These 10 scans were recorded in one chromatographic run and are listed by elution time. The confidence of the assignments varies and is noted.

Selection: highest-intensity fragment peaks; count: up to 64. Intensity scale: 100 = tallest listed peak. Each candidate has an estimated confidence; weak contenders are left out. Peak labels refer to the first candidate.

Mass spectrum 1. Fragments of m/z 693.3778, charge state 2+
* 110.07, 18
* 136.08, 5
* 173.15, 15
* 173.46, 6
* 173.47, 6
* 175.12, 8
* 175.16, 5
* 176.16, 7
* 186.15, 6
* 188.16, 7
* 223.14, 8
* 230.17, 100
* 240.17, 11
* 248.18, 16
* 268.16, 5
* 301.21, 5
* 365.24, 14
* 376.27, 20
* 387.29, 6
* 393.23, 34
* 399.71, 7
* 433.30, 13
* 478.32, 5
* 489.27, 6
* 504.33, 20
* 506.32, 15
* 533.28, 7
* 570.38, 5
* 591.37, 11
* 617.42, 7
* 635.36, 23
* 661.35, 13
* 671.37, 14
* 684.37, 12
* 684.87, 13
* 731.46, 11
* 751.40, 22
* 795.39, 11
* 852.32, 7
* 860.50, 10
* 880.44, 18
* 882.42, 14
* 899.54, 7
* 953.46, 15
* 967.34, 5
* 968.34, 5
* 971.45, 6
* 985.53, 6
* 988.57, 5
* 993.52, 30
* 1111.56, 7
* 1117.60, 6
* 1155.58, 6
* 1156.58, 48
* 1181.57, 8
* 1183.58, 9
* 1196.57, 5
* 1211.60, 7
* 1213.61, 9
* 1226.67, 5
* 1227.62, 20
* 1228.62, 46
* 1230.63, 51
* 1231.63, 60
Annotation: none
Proposed peptide: unknown
Measured neutral mass: 1384.741 Da

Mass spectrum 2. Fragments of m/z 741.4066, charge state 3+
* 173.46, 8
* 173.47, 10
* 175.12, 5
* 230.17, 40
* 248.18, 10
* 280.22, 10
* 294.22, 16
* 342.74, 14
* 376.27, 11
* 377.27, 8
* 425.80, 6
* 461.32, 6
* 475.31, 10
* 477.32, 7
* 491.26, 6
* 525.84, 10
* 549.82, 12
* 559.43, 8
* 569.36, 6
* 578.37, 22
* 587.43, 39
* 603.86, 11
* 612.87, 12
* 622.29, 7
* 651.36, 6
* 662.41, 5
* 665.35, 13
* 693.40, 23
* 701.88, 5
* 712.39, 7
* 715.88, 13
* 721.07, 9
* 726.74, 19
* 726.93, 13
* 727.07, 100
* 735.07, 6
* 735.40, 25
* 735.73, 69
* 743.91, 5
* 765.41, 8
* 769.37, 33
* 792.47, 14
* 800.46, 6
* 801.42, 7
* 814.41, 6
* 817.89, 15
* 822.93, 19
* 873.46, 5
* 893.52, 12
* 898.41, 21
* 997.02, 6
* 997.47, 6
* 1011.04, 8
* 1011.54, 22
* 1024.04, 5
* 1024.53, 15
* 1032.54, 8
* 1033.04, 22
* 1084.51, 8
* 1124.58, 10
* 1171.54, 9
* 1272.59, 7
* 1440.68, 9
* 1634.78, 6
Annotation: y1 175.12 | cleaved tag 230.17 | b1++ 294.22 | b2++ 342.74 | b5++ 475.31 | y5 491.26 | b6++ 525.84 | a1 559.43 | b7++ 569.36 | b1 587.43 | b8-H2O++ 603.86 | b8++ 612.87 | y6 622.29 | b9++ 662.41 | b10++ 726.93 | precursor-H2O+++ 735.07 | precursor-NH3+++ 735.40 | precursor-NH3+++ M+1 735.73 | y7 769.37 | b11++ 800.46 | y16++ 817.89 | y8 898.41 | y9 997.47 | y10 1084.51 | y11 1171.54 | y12 1272.59 | y14 1440.68 | y16 1634.78
Proposed peptide: (+229.16)-K(+229.16)PPPATSSVEFMATGSR as its M+1 isotope [99%]
Mods: a TMT 6/10/11-plex tag on the N-terminus and a TMT 6/10/11-plex tag on K1; Chemical formula: C92[13C]8H163N23[15N]2O29S; Species: Chaetomium thermophilum; Measured neutral mass: 2221.198 Da (M+1 peak)

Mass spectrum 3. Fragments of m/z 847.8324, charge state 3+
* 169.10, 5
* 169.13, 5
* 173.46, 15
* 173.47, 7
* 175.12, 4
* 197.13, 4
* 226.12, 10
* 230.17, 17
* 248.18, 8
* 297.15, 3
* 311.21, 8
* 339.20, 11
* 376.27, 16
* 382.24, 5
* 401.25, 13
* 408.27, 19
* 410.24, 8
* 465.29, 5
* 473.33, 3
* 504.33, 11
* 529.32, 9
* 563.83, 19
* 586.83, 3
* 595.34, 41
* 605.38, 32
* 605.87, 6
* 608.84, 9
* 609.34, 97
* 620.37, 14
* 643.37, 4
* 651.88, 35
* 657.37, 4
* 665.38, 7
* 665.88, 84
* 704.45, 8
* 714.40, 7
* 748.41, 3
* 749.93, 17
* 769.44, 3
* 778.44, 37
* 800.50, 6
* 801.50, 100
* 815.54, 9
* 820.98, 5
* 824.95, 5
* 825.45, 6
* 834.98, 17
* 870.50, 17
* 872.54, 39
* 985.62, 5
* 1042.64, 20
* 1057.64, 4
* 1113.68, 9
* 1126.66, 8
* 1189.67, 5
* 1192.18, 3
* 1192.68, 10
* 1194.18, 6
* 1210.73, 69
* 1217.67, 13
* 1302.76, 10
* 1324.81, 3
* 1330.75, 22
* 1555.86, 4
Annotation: internal PA 169.10 | internal PV-CO 169.13 | internal PV 197.13 | internal PAG 226.12 | cleaved tag 230.17 | internal IPAG 339.20 | y1 376.27 | y5++ 401.25 | b3++ 408.27 | internal PAGIA 410.24 | b4++ 465.29 | y2 504.33 | b5++ 529.32 | y3 605.38 | y10++ 605.87 | b6++ 609.34 | b7-NH3++ 657.37 | b7++ 665.88 | y4 704.45 | b8++ 714.40 | b9++ 749.93 | b10-H2O++ 769.44 | b10++ 778.44 | y5 801.50 | b3 815.54 | b11++ 834.98 | b12++ 870.50 | y6 872.54 | y7 985.62 | y8 1042.64 | b5 1057.64 | y9 1113.68 | a6 1189.67 | y10 1210.73 | b6 1217.67 | a7 1302.76 | b7 1330.75 | b10 1555.86
Proposed peptide: (+229.16)-LK(+229.16)DNQC(+57.02)IPAGIAPVTQK(+229.16) as its M+1 isotope [99%]
Mods: a TMT 6/10/11-plex tag on the N-terminus, a TMT 6/10/11-plex tag on K2, carbamidomethylation on C6 and a TMT 6/10/11-plex tag on K17; Chemical formula: C104[13C]12H197N26[15N]3O31S; Species: Chaetomium thermophilum; Measured neutral mass: 2540.475 Da (M+1 peak)

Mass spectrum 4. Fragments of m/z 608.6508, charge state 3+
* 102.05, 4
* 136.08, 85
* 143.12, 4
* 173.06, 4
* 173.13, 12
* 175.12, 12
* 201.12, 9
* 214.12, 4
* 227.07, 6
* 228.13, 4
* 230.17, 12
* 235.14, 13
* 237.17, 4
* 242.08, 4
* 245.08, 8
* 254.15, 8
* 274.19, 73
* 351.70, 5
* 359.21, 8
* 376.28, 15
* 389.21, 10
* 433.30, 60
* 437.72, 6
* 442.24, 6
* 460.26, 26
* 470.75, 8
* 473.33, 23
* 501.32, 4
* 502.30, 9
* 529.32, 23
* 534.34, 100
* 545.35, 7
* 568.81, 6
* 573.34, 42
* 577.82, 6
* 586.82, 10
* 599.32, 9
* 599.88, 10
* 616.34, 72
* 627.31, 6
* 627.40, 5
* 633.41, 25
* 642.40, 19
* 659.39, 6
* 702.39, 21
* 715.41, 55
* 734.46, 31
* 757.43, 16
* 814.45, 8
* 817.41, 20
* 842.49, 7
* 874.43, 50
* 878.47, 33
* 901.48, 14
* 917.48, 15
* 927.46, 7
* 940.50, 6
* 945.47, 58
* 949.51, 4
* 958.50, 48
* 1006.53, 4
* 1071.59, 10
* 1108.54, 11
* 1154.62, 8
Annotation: imm. E 102.05 | imm. Y 136.08 | internal DG 173.06 | y1 175.12 | internal VN 214.12 | internal ED-H2O 227.07 | internal NL 228.13 | cleaved tag 230.17 | internal ED 245.08 | y2 274.19 | b1 359.21 | y3 389.21 | b2 460.26 | y4 502.30 | a3 545.35 | b3 573.34 | y5-NH3 599.32 | y5 616.34 | b4 702.39 | y6 715.41 | b5 817.41 | b6 874.43 | y7 878.47 | a7 917.48 | b7-H2O 927.46 | b7 945.47 | y8 949.51 | y9 1006.53 | b8 1108.54
Proposed peptide: (+229.16)-ETIEDGAYVNLDVR as its M+1 isotope [99%]
Mods: a TMT 6/10/11-plex tag on the N-terminus; Chemical formula: C76[13C]4H128N19[15N]O28; Species: Chaetomium thermophilum; Measured neutral mass: 1822.931 Da (M+1 peak)

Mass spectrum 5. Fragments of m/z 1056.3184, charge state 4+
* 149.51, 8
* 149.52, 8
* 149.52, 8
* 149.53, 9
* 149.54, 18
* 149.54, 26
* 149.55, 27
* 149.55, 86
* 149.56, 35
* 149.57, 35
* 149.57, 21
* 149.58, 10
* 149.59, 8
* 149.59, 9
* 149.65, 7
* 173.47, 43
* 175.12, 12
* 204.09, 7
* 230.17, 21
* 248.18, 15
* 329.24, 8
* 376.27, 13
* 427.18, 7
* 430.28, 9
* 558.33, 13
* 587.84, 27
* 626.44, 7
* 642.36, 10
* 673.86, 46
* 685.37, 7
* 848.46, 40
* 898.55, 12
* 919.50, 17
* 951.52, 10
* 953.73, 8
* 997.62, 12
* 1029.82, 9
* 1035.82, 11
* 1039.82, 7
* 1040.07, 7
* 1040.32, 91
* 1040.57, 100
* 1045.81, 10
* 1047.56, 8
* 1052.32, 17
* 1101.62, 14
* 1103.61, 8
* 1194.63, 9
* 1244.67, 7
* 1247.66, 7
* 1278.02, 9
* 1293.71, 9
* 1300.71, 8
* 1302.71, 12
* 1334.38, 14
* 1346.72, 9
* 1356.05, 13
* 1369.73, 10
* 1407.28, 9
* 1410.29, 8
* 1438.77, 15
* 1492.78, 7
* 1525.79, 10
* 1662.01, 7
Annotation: y1 175.12 | cleaved tag 230.17 | b1 329.24 | b2 430.28 | y5 558.33 | y9++ 587.84 | b4 642.36 | y11++ 673.86 | y16++ 951.52 | precursor-CH4SO++++ 1040.32 | precursor-CH4SO++++ M+1 1040.57 | b17++ 1103.61 | y20-H2O++ 1293.71 | y20++ 1302.71 | y11 1346.72 | b23++ 1438.77
Proposed peptide: (+229.16)-VTPDM(+15.99)LGSTGSITITK(+229.16)EDTIILN(+0.98)GDGSK(+229.16)DAIAQR [90%]
Mods: a TMT 6/10/11-plex tag on the N-terminus, oxidation on M5, a TMT 6/10/11-plex tag on K16, deamidation on N23 and a TMT 6/10/11-plex tag on K28; Chemical formula: C172[13C]12H312N43[15N]3O63S; Species: Chaetomium thermophilum; Measured neutral mass: 4221.244 Da

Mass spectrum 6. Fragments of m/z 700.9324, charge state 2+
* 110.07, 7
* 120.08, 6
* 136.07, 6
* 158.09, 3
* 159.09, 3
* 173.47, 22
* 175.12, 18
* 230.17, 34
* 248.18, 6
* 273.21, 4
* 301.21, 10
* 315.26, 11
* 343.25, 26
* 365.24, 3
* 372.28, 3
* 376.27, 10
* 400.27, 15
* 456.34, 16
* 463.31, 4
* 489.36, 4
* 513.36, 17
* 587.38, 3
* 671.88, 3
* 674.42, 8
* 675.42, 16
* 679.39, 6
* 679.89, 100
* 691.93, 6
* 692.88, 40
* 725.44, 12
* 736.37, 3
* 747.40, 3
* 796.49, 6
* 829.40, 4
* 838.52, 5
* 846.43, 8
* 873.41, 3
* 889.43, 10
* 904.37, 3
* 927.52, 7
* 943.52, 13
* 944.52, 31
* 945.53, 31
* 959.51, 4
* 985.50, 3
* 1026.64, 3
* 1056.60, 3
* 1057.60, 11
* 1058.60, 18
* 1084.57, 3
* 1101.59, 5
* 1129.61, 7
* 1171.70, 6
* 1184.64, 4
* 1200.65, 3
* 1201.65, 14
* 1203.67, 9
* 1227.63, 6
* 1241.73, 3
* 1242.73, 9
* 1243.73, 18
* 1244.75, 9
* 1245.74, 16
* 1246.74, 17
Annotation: y1-NH3 158.09 | y1 175.12 | cleaved tag 230.17 | a1 315.26 | b1 343.25 | b2 456.34 | y6 674.42 | y6 M+1 675.42 | b5 725.44 | b6 838.52 | y9 943.52 | y9 M+1 944.52 | y9 M+2 945.53 | y10 1056.60 | y10 M+1 1057.60 | y10 M+2 1058.60
Proposed peptide: (+229.16)-LLPGDLVSVTR as its M+2 isotope [99%]
Mods: a TMT 6/10/11-plex tag on the N-terminus; Chemical formula: C60[13C]4H112N15[15N]O18; Species: Chaetomium thermophilum; Measured neutral mass: 1399.850 Da (M+2 peak)

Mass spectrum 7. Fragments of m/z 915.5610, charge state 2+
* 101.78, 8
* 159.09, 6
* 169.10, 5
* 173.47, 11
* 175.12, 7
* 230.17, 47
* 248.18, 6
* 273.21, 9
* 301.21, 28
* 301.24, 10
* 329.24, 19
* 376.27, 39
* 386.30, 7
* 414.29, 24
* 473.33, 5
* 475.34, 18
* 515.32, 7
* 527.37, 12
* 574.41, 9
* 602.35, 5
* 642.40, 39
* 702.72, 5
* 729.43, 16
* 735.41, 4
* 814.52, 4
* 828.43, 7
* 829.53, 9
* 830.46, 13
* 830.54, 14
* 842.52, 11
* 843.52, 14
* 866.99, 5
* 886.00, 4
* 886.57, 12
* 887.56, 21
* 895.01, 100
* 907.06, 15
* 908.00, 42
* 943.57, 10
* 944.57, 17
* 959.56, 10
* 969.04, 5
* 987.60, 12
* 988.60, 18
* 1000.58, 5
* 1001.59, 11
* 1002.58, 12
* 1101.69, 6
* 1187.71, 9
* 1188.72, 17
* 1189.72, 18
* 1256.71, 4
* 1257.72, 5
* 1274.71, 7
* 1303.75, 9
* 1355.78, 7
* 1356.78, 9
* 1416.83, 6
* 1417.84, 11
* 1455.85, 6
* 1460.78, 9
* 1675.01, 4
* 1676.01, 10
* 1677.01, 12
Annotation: cleaved tag 230.17 | a1 273.21 | b1 301.21 | y1 376.27 | a2 386.30 | b2 414.29 | y2 475.34 | b3 527.37 | y3 574.41 | b4 642.40 | b5 729.43 | a6 814.52 | y6 829.53 | y6 M+1 830.54 | b6 842.52 | b6 M+1 843.52 | b7 943.57 | b7 M+1 944.57 | y8 987.60 | y8 M+1 988.60 | b8 1000.58 | b8 M+1 1001.59 | y10 1187.71 | y10 M+1 1188.72 | y10 M+2 1189.72
Proposed peptide: (+229.16)-AILDSLTGPSAVVK(+229.16) as its M+1 isotope [99%]
Mods: a TMT 6/10/11-plex tag on the N-terminus and a TMT 6/10/11-plex tag on K14; Chemical formula: C77[13C]8H147N17[15N]2O24; Species: Chaetomium thermophilum; Measured neutral mass: 1829.107 Da (M+1 peak)

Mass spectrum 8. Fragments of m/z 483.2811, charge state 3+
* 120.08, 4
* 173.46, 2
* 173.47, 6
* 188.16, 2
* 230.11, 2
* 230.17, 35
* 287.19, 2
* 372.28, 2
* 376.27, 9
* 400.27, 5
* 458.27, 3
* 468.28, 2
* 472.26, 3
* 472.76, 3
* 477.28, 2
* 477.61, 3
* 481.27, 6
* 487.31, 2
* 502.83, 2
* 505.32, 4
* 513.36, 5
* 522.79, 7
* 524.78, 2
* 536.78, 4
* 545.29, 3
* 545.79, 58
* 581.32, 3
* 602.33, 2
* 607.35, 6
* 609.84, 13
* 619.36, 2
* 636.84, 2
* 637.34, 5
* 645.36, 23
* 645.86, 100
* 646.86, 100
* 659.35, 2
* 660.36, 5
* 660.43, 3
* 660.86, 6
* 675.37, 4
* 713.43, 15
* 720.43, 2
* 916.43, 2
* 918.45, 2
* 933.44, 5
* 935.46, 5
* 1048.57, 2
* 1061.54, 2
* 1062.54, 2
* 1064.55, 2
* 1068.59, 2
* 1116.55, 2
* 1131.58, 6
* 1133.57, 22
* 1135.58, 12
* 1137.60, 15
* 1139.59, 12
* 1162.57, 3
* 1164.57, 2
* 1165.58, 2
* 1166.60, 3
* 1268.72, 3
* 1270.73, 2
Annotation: none
Proposed peptide: unidentified
Measured neutral mass: 1446.821 Da

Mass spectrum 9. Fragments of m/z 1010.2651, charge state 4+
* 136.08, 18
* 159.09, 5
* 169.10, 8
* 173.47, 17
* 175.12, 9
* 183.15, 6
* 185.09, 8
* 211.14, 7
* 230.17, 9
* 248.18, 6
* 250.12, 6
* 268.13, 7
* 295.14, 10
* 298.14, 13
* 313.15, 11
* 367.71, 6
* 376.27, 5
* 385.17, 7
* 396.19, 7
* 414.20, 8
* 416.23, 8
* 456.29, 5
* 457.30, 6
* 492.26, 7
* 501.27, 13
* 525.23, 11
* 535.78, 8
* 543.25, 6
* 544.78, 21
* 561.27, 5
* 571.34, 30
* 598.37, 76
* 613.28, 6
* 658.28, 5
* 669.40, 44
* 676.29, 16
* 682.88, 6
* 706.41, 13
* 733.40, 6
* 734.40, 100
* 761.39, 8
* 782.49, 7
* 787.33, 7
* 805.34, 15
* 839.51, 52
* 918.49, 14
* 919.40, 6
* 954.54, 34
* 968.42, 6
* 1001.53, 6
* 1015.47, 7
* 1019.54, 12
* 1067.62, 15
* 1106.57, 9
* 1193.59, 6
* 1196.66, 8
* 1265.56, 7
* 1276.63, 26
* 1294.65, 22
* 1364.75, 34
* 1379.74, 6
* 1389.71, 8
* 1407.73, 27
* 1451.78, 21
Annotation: imm. Y 136.08 | internal PA 169.10 | y1 175.12 | internal IP-CO 183.15 | internal PS 185.09 | internal IP 211.14 | cleaved tag 230.17 | internal PSQ-H2O 295.14 | internal PAE 298.14 | internal PSQ 313.15 | internal SPAE 385.17 | internal PSQT 414.20 | b2 457.30 | internal PSQTF 561.27 | b3 571.34 | y5 598.37 | y6 669.40 | internal PSQTFD 676.29 | y13++ 682.88 | a4 706.41 | b4 734.40 | y7 782.49 | y8 839.51 | b6 918.49 | y9 954.54 | b7-H2O 1001.53 | b7 1019.54 | y10 1067.62 | b8 1106.57 | b9 1193.59 | y11 1196.66 | b10-H2O 1276.63 | b10 1294.65 | y13 1364.75 | a11 1379.74 | b11-H2O 1389.71 | b11 1407.73 | y14 1451.78
Proposed peptide: (+229.16)-NLNYPSTSSTIPSQTFDEPLYSPAELN(+0.98)GLAPVNLR as its M+2 isotope [90%]
Mods: a TMT 6/10/11-plex tag on the N-terminus and deamidation on N27; Chemical formula: C177[13C]4H280N43[15N]O60; Species: Chaetomium thermophilum; Measured neutral mass: 4037.031 Da (M+2 peak)

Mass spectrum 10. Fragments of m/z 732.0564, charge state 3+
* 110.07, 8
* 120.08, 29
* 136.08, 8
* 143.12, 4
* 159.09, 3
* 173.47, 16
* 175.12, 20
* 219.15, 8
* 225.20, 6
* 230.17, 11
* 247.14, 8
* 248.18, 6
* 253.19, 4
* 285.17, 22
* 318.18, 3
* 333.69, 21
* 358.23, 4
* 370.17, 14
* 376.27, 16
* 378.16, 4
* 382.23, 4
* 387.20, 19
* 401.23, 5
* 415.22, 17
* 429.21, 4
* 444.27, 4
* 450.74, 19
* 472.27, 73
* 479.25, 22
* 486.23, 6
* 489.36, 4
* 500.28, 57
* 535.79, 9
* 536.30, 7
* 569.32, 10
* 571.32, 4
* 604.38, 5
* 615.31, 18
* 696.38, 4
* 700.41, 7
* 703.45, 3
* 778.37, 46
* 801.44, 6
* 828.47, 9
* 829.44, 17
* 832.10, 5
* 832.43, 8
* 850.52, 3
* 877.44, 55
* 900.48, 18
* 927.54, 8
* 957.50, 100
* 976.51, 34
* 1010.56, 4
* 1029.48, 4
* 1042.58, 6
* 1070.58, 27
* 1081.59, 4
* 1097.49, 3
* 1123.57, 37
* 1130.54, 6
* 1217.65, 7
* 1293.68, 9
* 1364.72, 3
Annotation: imm. F 120.08 | imm. Y 136.08 | y1 175.12 | internal FV-CO 219.15 | cleaved tag 230.17 | internal FV 247.14 | internal GIF 318.18 | b2 358.23 | y3-NH3 370.17 | internal VYD 378.16 | y3 387.20 | internal PPYA 429.21 | a3 444.27 | b3 472.27 | internal PPYAG 486.23 | y4 500.28 | b4 569.32 | y5 615.31 | y6 778.37 | a6 801.44 | b6 829.44 | y7 877.44 | b7 900.48 | b8 957.50 | y8 976.51 | a9 1042.58 | b9 1070.58 | y9 1123.57 | b10 1217.65 | y11 1293.68 | y12 1364.72
Proposed peptide: (+229.16)-GANPPYAGIFVVYDLPDR as its M+1 isotope [99%]
Mods: a TMT 6/10/11-plex tag on the N-terminus; Chemical formula: C100[13C]4H154N23[15N]O28; Species: Chaetomium thermophilum; Measured neutral mass: 2193.147 Da (M+1 peak)

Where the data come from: Species: Thermochaetoides thermophila. Experimental condition: strain: CGMCC 3.17990; material: mycelium; medium: CCM medium; time: 3 days growth; temperature: 30, 50 and 55 °C mixed in one TMT set; fraction: 2. Cleavage enzyme: trypsin. Instrument = Q Exactive Plus; fragmentation = HCD.